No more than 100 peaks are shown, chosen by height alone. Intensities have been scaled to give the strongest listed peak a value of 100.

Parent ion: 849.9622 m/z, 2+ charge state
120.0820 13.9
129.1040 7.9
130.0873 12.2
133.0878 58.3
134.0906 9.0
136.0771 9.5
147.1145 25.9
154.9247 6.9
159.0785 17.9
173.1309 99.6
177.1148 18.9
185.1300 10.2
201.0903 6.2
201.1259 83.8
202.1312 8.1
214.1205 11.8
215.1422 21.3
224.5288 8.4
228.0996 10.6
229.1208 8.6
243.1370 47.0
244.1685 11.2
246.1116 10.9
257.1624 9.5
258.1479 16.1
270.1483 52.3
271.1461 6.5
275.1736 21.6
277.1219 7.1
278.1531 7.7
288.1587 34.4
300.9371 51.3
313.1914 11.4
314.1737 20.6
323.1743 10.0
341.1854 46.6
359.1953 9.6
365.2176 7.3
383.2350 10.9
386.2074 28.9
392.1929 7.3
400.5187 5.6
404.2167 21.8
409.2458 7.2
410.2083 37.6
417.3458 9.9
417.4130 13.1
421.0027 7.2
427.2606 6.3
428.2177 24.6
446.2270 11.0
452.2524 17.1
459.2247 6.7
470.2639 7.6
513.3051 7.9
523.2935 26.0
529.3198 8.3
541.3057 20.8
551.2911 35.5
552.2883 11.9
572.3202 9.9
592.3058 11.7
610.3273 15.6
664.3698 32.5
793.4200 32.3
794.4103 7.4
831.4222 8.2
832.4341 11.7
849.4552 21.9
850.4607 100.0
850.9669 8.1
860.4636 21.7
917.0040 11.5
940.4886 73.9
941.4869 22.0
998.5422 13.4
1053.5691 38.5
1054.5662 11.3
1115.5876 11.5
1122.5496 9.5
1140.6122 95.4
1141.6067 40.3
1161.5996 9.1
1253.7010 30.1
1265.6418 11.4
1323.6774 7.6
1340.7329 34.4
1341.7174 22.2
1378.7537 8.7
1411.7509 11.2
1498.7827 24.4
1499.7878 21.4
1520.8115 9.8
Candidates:
- SLSASLSLFELFEQK [99%]
Modifications: none
Precursor error: +13.1 ppm
Explained intensity: 60%
Bonds covered: 13 of 14
Order not fixed by the main ion series: S1-L2
Assigned peaks: 120.08: Imm-F | 129.10: y1-H2O | 130.09: y1-NH3 | 147.11: y1 | 159.08: SA internal | 173.13: a2 | 201.13: b2 | 202.13: b2 M+1 | 215.14: EL-CO internal | 228.10: SAS-H2O internal | 243.14: EL internal | 246.11: SAS internal | 257.16: y2-H2O | 258.15: y2-NH3 | 270.15: b3-H2O | 275.17: y2 | 277.12: FE internal | 288.16: b3 | 341.19: b4-H2O | 359.20: b4 | 386.21: y3-H2O | 404.22: y3 | 428.22: b5-H2O | 446.23: b5 | 541.31: b6-H2O | 551.29: y4 | 664.37: y5 | 793.42: y6 | 940.49: y7 | 941.49: y7 M+1 | 1053.57: y8 | 1054.57: y8 M+1 | 1140.61: y9 | 1141.61: y9 M+1 | 1253.70: y10 | 1323.68: y11-NH3 | 1340.73: y11 | 1411.75: y12 | 1498.78: y13 | 1499.79: y13 M+1

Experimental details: Conditions of this sample: material: bacterial cells; medium: meat simulation medium; time: exponential growth phase. Proteolytic enzyme: trypsin. Instrument used: Q Exactive HF-X. Fragmentation used: HCD.